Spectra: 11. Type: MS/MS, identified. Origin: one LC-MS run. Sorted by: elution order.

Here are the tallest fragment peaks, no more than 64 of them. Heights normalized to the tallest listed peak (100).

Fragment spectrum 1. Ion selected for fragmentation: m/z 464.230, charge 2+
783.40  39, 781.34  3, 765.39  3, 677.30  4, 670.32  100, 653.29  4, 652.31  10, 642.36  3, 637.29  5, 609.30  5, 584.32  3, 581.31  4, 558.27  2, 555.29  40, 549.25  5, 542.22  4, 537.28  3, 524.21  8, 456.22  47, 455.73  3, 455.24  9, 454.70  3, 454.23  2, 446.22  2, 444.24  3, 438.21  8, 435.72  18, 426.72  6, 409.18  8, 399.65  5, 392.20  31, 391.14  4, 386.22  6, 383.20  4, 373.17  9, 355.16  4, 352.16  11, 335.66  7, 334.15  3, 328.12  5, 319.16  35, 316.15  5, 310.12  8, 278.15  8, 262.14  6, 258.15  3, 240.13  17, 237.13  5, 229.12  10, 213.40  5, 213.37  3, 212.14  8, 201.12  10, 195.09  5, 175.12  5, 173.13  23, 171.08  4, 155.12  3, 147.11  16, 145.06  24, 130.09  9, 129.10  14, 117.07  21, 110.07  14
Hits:
* GSLDVHGDK	0.99
Molecular formula: C38H62N12O15; Explained intensity: 85%; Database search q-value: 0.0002
Peak labels: [(670.32, "y6"), (456.22, "y4"), (555.29, "y5"), (783.40, "y7"), (319.16, "y3"), (392.20, "y7++"), (145.06, "b2"), (173.13, "internal SL-CO"), (117.07, "a2"), (435.72, "y8++"), (240.13, "b3-H2O"), (147.11, "y1"), (129.10, "y1-H2O"), (110.07, "imm(H)"), (352.16, "internal DVH"), (229.12, "internal LD"), (201.12, "internal SL"), (652.31, "y6-H2O"), (373.17, "b4"), (130.09, "y1-NH3"), (310.12, "internal HGD"), (409.18, "internal DVHG"), (278.15, "y5++"), (438.21, "y4-H2O"), (335.66, "y6++"), (262.14, "y2"), (426.72, "y8-H2O++"), (237.13, "internal VH"), (609.30, "b6"), (195.09, "internal HG"), (316.15, "internal SLD"), (355.16, "b4-H2O"), (581.31, "a6"), (653.29, "y6-NH3"), (383.20, "y7-H2O++"), (765.39, "y7-H2O"), (258.15, "b3"), (781.34, "b8"), (537.28, "y5-H2O"), (454.23, "b5-H2O")]

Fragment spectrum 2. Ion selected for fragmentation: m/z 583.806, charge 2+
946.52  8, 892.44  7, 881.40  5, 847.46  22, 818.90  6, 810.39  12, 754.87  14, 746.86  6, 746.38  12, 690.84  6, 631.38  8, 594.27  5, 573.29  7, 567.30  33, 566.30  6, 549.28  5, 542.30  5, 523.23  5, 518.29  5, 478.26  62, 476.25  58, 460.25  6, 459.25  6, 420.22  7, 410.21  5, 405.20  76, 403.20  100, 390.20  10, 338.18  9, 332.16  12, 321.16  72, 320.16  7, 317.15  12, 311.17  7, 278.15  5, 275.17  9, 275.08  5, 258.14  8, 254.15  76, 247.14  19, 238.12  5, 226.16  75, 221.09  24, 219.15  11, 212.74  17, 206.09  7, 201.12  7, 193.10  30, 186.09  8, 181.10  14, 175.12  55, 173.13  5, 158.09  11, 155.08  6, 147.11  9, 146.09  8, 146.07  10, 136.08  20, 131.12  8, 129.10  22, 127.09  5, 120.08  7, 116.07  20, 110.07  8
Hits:
* GYVTDIKDQK	0.99
Molecular formula: C51H83N13O18; Explained intensity: 25%; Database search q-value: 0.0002
Peak labels: [(403.20, "b4-H2O"), (193.10, "a2"), (221.09, "b2"), (847.46, "y7"), (129.10, "y1-H2O"), (136.08, "imm(Y)"), (390.20, "y3"), (147.11, "y1"), (275.17, "y2"), (946.52, "y8"), (258.14, "y2-NH3"), (631.38, "y5"), (320.16, "b3"), (892.44, "b8"), (518.29, "y4")]

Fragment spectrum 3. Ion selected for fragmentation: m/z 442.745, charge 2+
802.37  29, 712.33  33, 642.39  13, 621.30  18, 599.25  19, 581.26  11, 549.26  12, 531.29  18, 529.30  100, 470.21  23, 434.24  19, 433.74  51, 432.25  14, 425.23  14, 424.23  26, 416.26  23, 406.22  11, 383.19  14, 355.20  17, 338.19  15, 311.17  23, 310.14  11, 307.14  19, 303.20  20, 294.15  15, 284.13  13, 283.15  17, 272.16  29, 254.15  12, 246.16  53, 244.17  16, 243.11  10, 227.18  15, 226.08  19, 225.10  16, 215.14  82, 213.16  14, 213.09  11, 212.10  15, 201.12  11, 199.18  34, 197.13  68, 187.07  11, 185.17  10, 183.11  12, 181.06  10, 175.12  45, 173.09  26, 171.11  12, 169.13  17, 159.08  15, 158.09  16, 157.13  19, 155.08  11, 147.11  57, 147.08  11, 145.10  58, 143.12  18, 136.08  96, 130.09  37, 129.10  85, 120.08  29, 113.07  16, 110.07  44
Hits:
* QNLPEGVK	0.99
Molecular formula: C38H65N11O13; Explained intensity: 30%; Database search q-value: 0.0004
Peak labels: [(529.30, "y5"), (129.10, "y1-H2O"), (147.11, "y1"), (433.74, "p-H2O++"), (130.09, "y1-NH3"), (303.20, "y3"), (226.08, "b2-NH3"), (434.24, "p-NH3++"), (621.30, "b6-H2O"), (225.10, "b2-H2O"), (338.19, "b3-H2O"), (432.25, "y4"), (383.19, "internal PEGV"), (284.13, "internal PEG"), (642.39, "y6"), (243.11, "b2")]

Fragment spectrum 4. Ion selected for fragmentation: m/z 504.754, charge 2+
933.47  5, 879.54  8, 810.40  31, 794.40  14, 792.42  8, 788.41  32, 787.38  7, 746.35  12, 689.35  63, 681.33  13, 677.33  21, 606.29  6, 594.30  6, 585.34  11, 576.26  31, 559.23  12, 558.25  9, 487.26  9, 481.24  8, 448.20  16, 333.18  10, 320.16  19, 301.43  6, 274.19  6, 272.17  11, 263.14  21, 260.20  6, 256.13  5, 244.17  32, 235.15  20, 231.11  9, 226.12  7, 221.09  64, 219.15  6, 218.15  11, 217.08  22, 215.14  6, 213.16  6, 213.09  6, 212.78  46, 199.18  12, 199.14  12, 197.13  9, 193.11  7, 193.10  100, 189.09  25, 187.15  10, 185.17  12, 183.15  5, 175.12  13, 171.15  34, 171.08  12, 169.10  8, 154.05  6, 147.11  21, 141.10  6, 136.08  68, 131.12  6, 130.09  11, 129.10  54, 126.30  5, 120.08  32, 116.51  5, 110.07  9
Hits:
* GYVLQDDAK	0.99
Molecular formula: C44H69N11O16; Explained intensity: 52%; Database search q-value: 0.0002
Peak labels: [(193.10, "a2"), (136.08, "imm(Y)"), (221.09, "b2"), (689.35, "y6"), (129.10, "y1-H2O"), (788.41, "y7"), (576.26, "y5"), (147.11, "y1"), (263.14, "internal YV"), (235.15, "internal YV-CO"), (320.16, "b3"), (448.20, "y4"), (559.23, "y5-NH3"), (185.17, "internal VL-CO"), (218.15, "y2"), (130.09, "y1-NH3"), (333.18, "y3"), (558.25, "y5-H2O"), (213.16, "internal VL"), (933.47, "y8-H2O")]

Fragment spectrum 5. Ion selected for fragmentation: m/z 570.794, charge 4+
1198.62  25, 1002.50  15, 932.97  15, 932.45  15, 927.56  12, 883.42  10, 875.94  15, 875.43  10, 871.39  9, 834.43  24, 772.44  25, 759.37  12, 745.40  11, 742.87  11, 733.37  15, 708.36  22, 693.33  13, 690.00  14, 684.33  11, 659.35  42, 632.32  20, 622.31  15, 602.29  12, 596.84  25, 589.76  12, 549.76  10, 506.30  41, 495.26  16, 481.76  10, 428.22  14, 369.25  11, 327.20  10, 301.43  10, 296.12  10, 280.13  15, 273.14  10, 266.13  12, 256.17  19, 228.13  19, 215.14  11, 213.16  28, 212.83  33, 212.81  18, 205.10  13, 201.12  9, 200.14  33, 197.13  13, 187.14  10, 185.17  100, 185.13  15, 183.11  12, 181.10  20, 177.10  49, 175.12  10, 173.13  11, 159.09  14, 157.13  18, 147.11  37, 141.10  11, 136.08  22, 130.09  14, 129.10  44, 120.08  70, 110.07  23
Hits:
* VLGFNSQAHQPVEQIHSNFK	0.90
Molecular formula: C102H154N30O30; Explained intensity: 36%; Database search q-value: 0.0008
Peak labels: [(185.17, "a2"), (120.08, "imm(F)"), (129.10, "y1-H2O"), (147.11, "y1"), (213.16, "b2"), (1198.62, "y10"), (110.07, "imm(H)"), (632.32, "y5"), (495.26, "y4"), (932.45, "y16++"), (1002.50, "y8"), (690.00, "y18+++"), (130.09, "y1-NH3"), (759.37, "b14-H2O++"), (745.40, "y6"), (875.43, "y15++")]

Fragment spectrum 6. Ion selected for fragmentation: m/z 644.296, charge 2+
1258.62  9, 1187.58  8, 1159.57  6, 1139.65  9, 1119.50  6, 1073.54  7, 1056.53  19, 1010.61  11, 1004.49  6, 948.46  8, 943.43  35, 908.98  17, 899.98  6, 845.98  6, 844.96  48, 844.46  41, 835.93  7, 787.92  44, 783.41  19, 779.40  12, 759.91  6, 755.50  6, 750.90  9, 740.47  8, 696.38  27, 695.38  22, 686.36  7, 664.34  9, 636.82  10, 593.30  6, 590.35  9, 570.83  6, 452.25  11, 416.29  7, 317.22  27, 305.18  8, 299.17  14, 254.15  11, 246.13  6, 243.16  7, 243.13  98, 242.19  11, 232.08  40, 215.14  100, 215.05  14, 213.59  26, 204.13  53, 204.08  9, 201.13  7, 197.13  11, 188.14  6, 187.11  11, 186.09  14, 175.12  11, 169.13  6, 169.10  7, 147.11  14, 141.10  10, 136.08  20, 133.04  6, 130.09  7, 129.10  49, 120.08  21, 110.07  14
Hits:
* AC[+57.0215]LC[+57.0215]SPFFTGK	0.99
Molecular formula: C57H86N14O16S2; Explained intensity: 30%; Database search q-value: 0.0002
Peak labels: [(204.13, "y2"), (129.10, "y1-H2O"), (232.08, "b2"), (943.43, "y8"), (696.38, "y6"), (120.08, "imm(F)"), (783.41, "y7"), (1056.53, "y9"), (147.11, "y1"), (187.11, "y2-NH3"), (452.25, "y4"), (204.08, "a2"), (305.18, "y3"), (130.09, "y1-NH3"), (133.04, "imm(C(cam))")]

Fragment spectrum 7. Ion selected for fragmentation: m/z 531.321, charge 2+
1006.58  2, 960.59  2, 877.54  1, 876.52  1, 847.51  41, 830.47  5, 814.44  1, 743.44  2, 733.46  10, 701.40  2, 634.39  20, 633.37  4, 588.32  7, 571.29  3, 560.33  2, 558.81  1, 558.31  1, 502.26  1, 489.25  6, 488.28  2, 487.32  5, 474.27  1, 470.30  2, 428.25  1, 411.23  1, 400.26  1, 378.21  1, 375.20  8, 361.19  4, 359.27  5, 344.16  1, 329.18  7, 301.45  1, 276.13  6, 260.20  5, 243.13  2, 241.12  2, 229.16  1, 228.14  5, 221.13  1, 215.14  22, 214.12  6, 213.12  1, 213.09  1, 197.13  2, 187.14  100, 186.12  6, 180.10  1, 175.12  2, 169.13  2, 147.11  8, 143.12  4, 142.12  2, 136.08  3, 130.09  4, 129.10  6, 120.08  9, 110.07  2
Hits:
* TLNVFQVLK	0.99
Molecular formula: C50H84N12O13; Explained intensity: 83%; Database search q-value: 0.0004
Peak labels: [(187.14, "a2"), (847.51, "y7"), (215.14, "b2"), (634.39, "y5"), (733.46, "y6"), (120.08, "imm(F)"), (147.11, "y1"), (375.20, "internal VFQ"), (329.18, "b3"), (214.12, "internal NV"), (129.10, "y1-H2O"), (186.12, "internal NV-CO"), (276.13, "internal FQ"), (489.25, "internal NVFQ"), (359.27, "y3"), (260.20, "y2"), (228.14, "internal LN"), (830.47, "y7-NH3"), (487.32, "y4"), (130.09, "y1-NH3"), (361.19, "internal NVF"), (470.30, "y4-NH3"), (197.13, "b2-H2O"), (960.59, "y8"), (474.27, "internal LNVF"), (428.25, "b4"), (411.23, "b4-NH3"), (400.26, "a4")]

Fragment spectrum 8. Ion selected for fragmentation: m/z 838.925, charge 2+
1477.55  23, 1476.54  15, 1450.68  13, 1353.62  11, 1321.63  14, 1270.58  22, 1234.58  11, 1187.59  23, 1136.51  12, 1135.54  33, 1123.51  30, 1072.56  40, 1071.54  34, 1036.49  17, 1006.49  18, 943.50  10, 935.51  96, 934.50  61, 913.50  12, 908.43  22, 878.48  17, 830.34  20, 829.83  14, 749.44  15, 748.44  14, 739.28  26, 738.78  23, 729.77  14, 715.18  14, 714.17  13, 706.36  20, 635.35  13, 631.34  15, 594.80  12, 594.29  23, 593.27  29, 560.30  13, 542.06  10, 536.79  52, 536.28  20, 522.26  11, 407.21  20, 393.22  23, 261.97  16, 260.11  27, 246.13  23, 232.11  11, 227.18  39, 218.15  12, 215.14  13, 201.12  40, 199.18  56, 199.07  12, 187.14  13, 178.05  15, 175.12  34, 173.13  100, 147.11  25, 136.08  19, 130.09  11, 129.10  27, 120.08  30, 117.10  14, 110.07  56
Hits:
* LLESVEDM[+15.9949]LANDIAK	0.99
Molecular formula: C71H121N17O27S; Explained intensity: 20%; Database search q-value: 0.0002
Peak labels: [(199.18, "a2"), (201.12, "y2-NH3"), (227.18, "b2"), (1135.54, "y10"), (129.10, "y1-H2O"), (147.11, "y1"), (1006.49, "y9"), (631.34, "y6"), (1321.63, "y12"), (560.30, "y5"), (1450.68, "y13"), (218.15, "y2"), (130.09, "y1-NH3")]

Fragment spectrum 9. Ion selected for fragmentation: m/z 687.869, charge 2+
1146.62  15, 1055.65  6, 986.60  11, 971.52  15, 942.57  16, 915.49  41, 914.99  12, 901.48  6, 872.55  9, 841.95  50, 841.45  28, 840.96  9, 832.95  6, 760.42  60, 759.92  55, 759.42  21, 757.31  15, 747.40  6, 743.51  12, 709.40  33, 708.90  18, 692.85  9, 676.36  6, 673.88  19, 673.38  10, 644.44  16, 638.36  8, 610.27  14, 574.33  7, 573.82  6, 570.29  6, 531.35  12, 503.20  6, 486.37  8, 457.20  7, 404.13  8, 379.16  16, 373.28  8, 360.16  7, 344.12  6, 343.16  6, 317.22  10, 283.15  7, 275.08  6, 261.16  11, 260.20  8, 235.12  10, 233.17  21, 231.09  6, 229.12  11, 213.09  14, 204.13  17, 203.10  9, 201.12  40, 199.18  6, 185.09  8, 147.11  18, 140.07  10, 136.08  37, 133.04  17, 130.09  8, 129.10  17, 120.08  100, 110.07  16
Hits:
* DIC[+57.0215]NEVLTLLGK	0.99
Molecular formula: C59H103N15O20S; Explained intensity: 22%; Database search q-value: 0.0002
Peak labels: [(201.12, "a2"), (147.11, "y1"), (204.13, "y2"), (133.04, "imm(C(cam))"), (129.10, "y1-H2O"), (644.44, "y6"), (1146.62, "y10"), (743.51, "y7"), (531.35, "y5"), (986.60, "y9"), (229.12, "b2"), (317.22, "y3"), (872.55, "y8"), (130.09, "y1-NH3"), (573.82, "y10++"), (503.20, "b4")]

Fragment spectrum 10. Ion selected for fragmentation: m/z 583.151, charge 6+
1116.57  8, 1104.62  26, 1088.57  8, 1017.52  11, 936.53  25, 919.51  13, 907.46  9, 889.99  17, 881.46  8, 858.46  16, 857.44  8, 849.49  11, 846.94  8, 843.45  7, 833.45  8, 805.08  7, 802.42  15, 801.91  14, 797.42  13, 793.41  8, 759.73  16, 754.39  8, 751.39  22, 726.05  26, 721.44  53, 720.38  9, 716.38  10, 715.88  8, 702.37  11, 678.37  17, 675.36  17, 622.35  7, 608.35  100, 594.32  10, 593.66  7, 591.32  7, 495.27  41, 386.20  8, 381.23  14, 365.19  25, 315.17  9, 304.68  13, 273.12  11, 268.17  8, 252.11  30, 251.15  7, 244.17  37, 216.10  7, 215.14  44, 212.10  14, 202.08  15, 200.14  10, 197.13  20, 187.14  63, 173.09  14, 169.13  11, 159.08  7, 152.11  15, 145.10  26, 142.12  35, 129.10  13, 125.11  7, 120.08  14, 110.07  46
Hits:
* LTASNLVVHLGHLSTGDPNVIHNPASQIINHPK	0.90
Molecular formula: C154H249N47O46; Explained intensity: 72%; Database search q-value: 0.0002
Peak labels: [(608.35, "y5"), (187.14, "a2"), (721.44, "y6"), (110.07, "imm(H)"), (215.14, "b2"), (495.27, "y4"), (244.17, "y2"), (252.11, "internal HN"), (1104.62, "y10"), (145.10, "internal TA-CO"), (365.19, "internal IHN"), (936.53, "y8"), (751.39, "y21+++"), (197.13, "b2-H2O"), (889.99, "y16++"), (675.36, "internal PNVIHN"), (678.37, "y12++"), (858.46, "b17++"), (202.08, "internal SN"), (212.10, "internal PN"), (381.23, "y3"), (173.09, "internal TA"), (797.42, "b23+++"), (304.68, "y5++"), (919.51, "y8-NH3"), (129.10, "y1-H2O"), (273.12, "internal ASN"), (849.49, "y7"), (315.17, "internal SNL"), (268.17, "b3-H2O"), (386.20, "internal ASNL"), (593.66, "y16+++"), (159.08, "internal AS"), (216.10, "internal SQ"), (251.15, "internal HL"), (591.32, "y5-NH3")]

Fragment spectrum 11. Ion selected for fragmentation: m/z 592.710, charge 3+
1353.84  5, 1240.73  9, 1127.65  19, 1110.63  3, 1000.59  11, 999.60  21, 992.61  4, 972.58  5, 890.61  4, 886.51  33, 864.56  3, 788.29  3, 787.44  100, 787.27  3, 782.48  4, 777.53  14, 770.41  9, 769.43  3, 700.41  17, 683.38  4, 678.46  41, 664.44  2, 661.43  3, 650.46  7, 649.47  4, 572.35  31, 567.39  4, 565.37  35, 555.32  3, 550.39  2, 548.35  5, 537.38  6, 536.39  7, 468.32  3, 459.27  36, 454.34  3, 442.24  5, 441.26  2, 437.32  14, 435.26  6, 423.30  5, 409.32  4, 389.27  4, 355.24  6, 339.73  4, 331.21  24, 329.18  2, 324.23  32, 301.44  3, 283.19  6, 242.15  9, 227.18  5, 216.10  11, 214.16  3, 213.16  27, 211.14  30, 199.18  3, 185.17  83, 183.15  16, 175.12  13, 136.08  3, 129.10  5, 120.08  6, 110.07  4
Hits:
* VIPLLLQLVSQIQGVR	0.99
Molecular formula: C82H146N22O21; Explained intensity: 86%; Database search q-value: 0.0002
Peak labels: [(787.44, "y7"), (185.17, "a2"), (678.46, "internal PLLLQL"), (459.27, "y4"), (565.37, "internal PLLLQ"), (886.51, "y8"), (324.23, "internal IPL"), (572.35, "y5"), (211.14, "internal IP"), (213.16, "b2"), (331.21, "y3"), (999.60, "y9"), (1127.65, "y10"), (700.41, "y6"), (183.15, "internal IP-CO"), (437.32, "internal IPLL"), (777.53, "b7"), (175.12, "y1"), (216.10, "internal SQ"), (1240.73, "y11"), (242.15, "internal LQ"), (770.41, "y7-NH3"), (536.39, "b5"), (355.24, "internal LLQ"), (423.30, "b4"), (227.18, "internal LL"), (442.24, "y4-NH3"), (683.38, "y6-NH3"), (649.47, "b6"), (782.48, "y14++"), (890.61, "b8"), (468.32, "internal LLLQ"), (769.43, "y7-H2O"), (199.18, "internal LL-CO"), (1110.63, "y10-NH3"), (555.32, "y5-NH3"), (329.18, "internal SQI"), (441.26, "y4-H2O")]

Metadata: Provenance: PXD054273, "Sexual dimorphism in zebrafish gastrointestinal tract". Source species: Danio rerio. The sample: material: gastrointestinal tract. Digestion protease: trypsin. Instrument: Q Exactive HF; fragmentation: HCD.